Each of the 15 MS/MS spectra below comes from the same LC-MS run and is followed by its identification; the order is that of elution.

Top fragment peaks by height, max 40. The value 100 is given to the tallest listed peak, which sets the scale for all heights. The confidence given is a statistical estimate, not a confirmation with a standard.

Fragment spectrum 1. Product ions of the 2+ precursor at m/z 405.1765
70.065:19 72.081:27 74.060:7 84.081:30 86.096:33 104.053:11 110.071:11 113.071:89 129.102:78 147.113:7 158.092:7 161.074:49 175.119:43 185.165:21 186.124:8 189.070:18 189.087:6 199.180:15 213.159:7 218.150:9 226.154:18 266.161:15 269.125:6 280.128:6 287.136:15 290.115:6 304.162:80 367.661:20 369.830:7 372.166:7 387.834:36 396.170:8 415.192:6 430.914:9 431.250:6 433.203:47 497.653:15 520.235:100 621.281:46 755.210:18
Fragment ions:
175.119,y1 +R
304.162,y2 +E
433.203,y3 +E
520.235,y4 +S
621.281,y5 +T
189.070,b2 +GM
290.115,b3 +T
158.092,y1-17
287.136,y2-17
415.192,y3-18
367.661,y6-18^2+
161.074,a2
396.170,p-18^2+
189.087,int. TS
74.060,immonium T
104.053,immonium M
ID: GMTSEER, 99%
Explained intensity: 48%

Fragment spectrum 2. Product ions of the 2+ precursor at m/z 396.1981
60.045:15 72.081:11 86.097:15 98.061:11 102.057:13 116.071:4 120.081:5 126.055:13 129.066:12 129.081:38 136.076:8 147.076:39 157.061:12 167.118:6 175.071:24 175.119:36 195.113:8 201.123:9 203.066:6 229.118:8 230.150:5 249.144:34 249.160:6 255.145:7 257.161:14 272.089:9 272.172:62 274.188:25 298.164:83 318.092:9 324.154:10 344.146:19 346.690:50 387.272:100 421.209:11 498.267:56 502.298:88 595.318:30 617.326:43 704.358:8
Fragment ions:
175.119,y1 +R
274.188,y2 +V
387.272,y3 +L
502.298,y4 +D
617.326,y5 +D
704.358,y6 +S
175.071,b2 +SS
257.161,y2-17
157.061,b2-18
272.089,b3-18
60.045,a1
147.076,a2
201.123,int. DL-28
203.066,int. SD
229.118,int. DL
318.092,int. SDD
344.146,int. DDL
72.081,immonium V
86.097,immonium L/I
ID: SSDDLVR, 99%
Explained intensity: 51%

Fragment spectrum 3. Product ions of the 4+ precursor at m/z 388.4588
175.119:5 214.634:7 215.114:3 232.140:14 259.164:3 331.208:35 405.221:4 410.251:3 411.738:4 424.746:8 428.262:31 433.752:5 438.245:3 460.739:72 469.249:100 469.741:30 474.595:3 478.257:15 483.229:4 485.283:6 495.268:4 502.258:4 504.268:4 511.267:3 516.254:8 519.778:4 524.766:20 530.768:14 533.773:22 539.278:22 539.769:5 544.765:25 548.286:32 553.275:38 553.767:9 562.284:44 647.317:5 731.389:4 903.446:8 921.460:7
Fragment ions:
175.119,y1 +R
232.140,y2 +G
331.208,y3 +V
428.262,y4 +P
214.634,y4^2+
485.283,y5 +G
519.778,y10^2+
548.286,y11^2+ +G
474.595,y14^3+ +GIR
469.741,b9^2+
533.773,b10^2+ +Q
562.284,b11^2+ +G
215.114,y2-17
410.251,y4-18
511.267,y10-17^2+
539.278,y11-18^2+
539.769,y11-17^2+
438.245,b4-18
495.268,b5-18
921.460,b9-17
460.739,b9-18^2+
524.766,b10-18^2+
553.275,b11-18^2+
553.767,b11-17^2+
ID: EGIRGPRGDQGPVGR, 99%
Explained intensity: 67%

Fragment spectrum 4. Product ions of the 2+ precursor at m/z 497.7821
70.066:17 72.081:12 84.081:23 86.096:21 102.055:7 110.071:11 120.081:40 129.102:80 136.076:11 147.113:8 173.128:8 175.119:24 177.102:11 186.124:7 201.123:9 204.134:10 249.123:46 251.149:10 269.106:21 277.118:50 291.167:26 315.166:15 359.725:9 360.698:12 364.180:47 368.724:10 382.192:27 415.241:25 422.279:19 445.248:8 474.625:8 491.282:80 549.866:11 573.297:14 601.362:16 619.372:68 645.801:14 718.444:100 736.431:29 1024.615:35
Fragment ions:
147.113,y1 +K
204.134,y2 +G
291.167,y3 +S
491.282,y5 +TV
619.372,y6 +K
718.444,y7 +V
359.725,y7^2+
277.118,b2 +FE
129.102,y1-18
186.124,y2-18
601.362,y6-18
415.241,y8-18^2+
249.123,a2
173.128,int. TV-28
201.123,int. TV
72.081,immonium V
84.081,immonium K-17
102.055,immonium E
120.081,immonium F
ID: FEVKTVSGK, 99%
Explained intensity: 63%

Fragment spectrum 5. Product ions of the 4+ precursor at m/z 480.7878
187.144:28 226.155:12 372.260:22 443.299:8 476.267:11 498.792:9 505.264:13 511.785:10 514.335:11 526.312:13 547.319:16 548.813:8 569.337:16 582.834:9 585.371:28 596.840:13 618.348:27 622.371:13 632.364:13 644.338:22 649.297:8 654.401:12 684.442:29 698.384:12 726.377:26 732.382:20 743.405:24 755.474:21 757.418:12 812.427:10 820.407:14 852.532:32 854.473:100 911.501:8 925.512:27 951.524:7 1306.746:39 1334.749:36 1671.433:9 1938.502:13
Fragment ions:
372.260,y3 +PKK
443.299,y4 +A
514.335,y5 +A
585.371,y6 +A
684.442,y7 +V
755.474,y8 +A
852.532,y9 +P
569.337,y16^3+
187.144,a2
726.377,int. PITREE
ID: TIPITREEKPAVAAAPKK, 90%
Explained intensity: 29%

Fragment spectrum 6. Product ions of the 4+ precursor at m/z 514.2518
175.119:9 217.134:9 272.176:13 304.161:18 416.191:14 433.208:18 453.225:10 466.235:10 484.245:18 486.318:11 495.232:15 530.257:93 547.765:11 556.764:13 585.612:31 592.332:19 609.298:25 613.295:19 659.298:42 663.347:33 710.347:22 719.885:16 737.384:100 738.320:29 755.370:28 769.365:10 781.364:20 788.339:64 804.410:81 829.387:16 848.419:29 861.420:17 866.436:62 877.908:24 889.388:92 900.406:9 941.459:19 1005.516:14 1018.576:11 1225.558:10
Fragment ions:
175.119,y1 +R
304.161,y2 +E
433.208,y3 +E
530.257,y4 +P
659.298,y5 +E
788.339,y6 +E
889.388,y7 +T
829.387,y13^2+
877.908,y14^2+ +P
585.612,y14^3+
272.176,a2
609.298,int. PERPE
ID: LWPERPEEKTEEPEER, 99%
Explained intensity: 40%

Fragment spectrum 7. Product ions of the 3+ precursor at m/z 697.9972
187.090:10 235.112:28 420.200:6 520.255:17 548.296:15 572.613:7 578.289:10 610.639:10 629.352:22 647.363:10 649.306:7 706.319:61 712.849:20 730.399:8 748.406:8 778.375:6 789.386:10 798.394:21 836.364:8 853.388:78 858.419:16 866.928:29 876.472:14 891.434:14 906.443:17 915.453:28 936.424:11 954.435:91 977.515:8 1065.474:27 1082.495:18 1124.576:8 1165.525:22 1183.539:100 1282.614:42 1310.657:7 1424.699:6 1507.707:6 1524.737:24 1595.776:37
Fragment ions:
520.255,y4
649.306,y5 +E
706.319,y6 +G
853.388,y7 +F
954.435,y8 +T
1082.495,y9 +Q
1183.539,y10 +T
1282.614,y11 +V
1524.737,y13 +NK
1595.776,y14 +A
798.394,y14^2+
866.928,y15^2+ +H
578.289,y15^3+
915.453,y16^2+ +P
610.639,y16^3+
836.364,y7-17
936.424,y8-18
1065.474,y9-17
1165.525,y10-18
1507.707,y13-17
789.386,y14-18^2+
858.419,y15-17^2+
906.443,y16-18^2+
891.434,b8-18
420.200,int. PHAN
548.296,int. PHANK
647.363,int. PHANKV
ID: MMPHANKVTQTFGENMQK, 99%
Explained intensity: 83%

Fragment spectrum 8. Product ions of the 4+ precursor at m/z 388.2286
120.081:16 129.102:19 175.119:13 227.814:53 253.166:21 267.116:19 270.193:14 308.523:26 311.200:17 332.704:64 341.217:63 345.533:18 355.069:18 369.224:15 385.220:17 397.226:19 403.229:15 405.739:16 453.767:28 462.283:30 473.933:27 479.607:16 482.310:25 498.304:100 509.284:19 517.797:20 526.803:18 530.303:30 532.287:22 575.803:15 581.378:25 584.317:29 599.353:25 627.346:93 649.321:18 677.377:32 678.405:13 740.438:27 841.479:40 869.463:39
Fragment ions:
175.119,y1 +R
341.217,y5^2+
227.814,y5^3+
405.739,y6^2+ +E
462.283,y7^2+ +L
308.523,y7^3+
526.803,y8^2+ +E
584.317,y9^2+ +D
479.607,y11^3+ +RI
270.193,b2 +IR
498.304,b4 +ID
627.346,b5 +E
740.438,b6 +L
332.704,y5-17^2+
397.226,y6-17^2+
453.767,y7-17^2+
517.797,y8-18^2+
575.803,y9-17^2+
253.166,b2-17
599.353,a5
385.220,int. RID
ID: IRIDELEPRRPR, 99%
Explained intensity: 62%

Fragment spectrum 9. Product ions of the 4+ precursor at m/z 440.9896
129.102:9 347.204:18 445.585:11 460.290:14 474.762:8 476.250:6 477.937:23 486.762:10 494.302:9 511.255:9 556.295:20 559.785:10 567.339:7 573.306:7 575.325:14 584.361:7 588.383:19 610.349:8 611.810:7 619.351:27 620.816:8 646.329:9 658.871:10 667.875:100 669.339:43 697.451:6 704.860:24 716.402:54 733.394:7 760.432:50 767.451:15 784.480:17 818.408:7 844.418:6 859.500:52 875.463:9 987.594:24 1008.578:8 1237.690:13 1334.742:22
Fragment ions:
347.204,y3 +ATR
460.290,y4 +I
588.383,y5 +K
760.432,y7 +GD
859.500,y8 +V
987.594,y9 +K
494.302,y9^2+
1237.690,y11 +SY
619.351,y11^2+
1334.742,y12 +P
667.875,y12^2+
445.585,y12^3+
716.402,y13^2+ +P
477.937,y13^3+
610.349,y11-18^2+
658.871,y12-18^2+
476.250,int. PSYK
573.306,int. PPSYK
ID: MPTPPSYKVGDKIATR, 99%
Explained intensity: 64%

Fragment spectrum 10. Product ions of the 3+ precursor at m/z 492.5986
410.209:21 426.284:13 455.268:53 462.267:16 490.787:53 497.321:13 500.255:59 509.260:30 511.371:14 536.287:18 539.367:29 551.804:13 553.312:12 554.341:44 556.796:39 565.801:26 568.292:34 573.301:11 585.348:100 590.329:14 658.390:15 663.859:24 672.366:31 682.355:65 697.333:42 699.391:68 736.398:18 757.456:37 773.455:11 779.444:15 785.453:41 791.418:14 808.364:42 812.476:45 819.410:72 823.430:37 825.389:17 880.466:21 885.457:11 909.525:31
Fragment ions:
568.292,y4
697.333,y5 +E
825.389,y6 +Q
497.321,b4
554.341,b5 +G
779.444,b7 +PQ
536.287,b9^2+ +EY
808.364,y6-17
ID: VRLQGPQEYMVR, 99%
Explained intensity: 18%

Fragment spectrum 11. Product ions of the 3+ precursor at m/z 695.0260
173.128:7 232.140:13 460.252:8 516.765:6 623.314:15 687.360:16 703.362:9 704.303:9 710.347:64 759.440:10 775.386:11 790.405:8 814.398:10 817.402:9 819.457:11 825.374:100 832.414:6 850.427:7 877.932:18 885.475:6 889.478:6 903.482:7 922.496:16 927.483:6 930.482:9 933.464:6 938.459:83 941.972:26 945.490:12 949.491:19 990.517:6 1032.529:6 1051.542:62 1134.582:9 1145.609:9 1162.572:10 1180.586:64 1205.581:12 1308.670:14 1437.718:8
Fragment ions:
232.140,y2 +GR
460.252,y4 +ID
623.314,y5 +Y
710.347,y6 +S
825.374,y7 +D
938.459,y8 +L
1051.542,y9 +L
1180.586,y10 +E
1308.670,y11 +K
1437.718,y12 +E
877.932,y15^2+ +DTT
941.972,y16^2+ +K
775.386,b7
903.482,b8 +K
1032.529,b9 +E
516.765,b9^2+
1145.609,b10 +L
687.360,b12^2+ +LD
1162.572,y10-18
933.464,y16-17^2+
885.475,b8-18
173.128,a2
ID: SLKDTTEKELLDSYIDGR, 99%
Explained intensity: 76%

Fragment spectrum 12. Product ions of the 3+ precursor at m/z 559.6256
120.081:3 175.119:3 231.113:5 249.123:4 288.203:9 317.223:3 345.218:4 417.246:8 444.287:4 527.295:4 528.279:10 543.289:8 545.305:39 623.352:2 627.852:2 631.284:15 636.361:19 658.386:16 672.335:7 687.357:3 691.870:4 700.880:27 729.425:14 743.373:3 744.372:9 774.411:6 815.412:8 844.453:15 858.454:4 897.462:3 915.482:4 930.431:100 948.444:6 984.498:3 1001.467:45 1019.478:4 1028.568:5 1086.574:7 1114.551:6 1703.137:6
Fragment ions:
175.119,y1 +R
288.203,y2 +L
417.246,y3 +E
545.305,y4 +Q
658.386,y5 +L
729.425,y6 +A
844.453,y7 +D
915.482,y8 +A
1028.568,y9 +L
636.361,y11^2+ +SR
700.880,y12^2+ +E
774.411,y13^2+ +F
948.444,b8
1019.478,b9 +A
527.295,y4-18
528.279,y4-17
627.852,y11-17^2+
691.870,y12-18^2+
631.284,b5-18
744.372,b6-18
815.412,b7-18
930.431,b8-18
1001.467,b9-18
1114.551,b10-18
743.373,b13-17^2+
249.123,a2
120.081,immonium F
ID: EFESRLADALQELR, 99%
Explained intensity: 86%

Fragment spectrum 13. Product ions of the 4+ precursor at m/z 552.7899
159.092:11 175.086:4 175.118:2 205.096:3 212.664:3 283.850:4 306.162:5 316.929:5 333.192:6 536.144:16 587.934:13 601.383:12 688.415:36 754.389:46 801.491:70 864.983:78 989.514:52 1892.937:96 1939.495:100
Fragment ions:
175.118,y1 +R
601.383,y5
688.415,y6 +S
801.491,y7 +L
864.983,y15^2+
205.096,b2 +FG
ID: FGSGMNMGRINEILSNALKR, 90%
Explained intensity: 36%

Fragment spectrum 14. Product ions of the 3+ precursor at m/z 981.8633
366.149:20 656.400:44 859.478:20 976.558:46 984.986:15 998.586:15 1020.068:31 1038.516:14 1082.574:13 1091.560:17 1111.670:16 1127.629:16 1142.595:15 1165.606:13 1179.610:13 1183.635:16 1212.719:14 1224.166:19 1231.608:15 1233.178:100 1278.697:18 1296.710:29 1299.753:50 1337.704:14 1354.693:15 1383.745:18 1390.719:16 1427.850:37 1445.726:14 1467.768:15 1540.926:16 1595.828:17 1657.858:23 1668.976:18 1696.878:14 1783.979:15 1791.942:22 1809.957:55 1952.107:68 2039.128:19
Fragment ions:
656.400,y6
998.586,y9 +QTL
1111.670,y10 +L
1212.719,y11 +T
1299.753,y12 +S
1427.850,y13 +K
1540.926,y14 +L
1668.976,y15 +Q
1952.107,y18 +PAD
976.558,y18^2+
2039.128,y19 +S
1020.068,y19^2+
1233.178,y23^2+
366.149,b3 +AMY
1224.166,y23-18^2+
1390.719,b26-17^2+
ID: AMYLPDTLSPADQLKSTLQTLPEIVAK, 90%
Explained intensity: 55%

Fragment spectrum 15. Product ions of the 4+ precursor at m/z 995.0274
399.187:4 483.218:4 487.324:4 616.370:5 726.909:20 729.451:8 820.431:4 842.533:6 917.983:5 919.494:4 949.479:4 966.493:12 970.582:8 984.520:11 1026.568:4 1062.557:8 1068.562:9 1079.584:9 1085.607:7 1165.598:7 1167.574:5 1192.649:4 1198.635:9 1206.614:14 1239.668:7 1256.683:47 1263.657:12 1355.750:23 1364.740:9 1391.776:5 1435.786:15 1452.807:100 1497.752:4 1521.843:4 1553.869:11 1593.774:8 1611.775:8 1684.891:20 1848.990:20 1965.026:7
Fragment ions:
487.324,y4
616.370,y5 +E
729.451,y6 +L
842.533,y7 +L
970.582,y8 +Q
1085.607,y9 +D
1256.683,y11 +GN
1355.750,y12 +V
1452.807,y13 +P
726.909,y13^2+
1848.990,y17
1611.775,b15
1206.614,b22^2+
1239.668,b34^3+
1435.786,y13-17
1593.774,b15-18
917.983,b17-18^2+
483.218,int. PVGND
ID: ESDIMTTNGVIHVVDKLLYPADIPVGNDQLLELLNK, 90%
Explained intensity: 65%

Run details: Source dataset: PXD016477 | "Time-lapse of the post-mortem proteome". organism=Mus musculus. This study follows the proteome of the mouse mandible (dentary) through post-mortem time to see which cellular pathways persist or change after death. Dentaries from adult male mice kept at 21 °C after death were collected at 1, 3, 6, 24, 96, 168 and 720 h post-mortem, with three or four dentaries per time point, and compared by label-free spectral counting. The digest was prepared with trypsin. For these measurements the instrument was Q Exactive.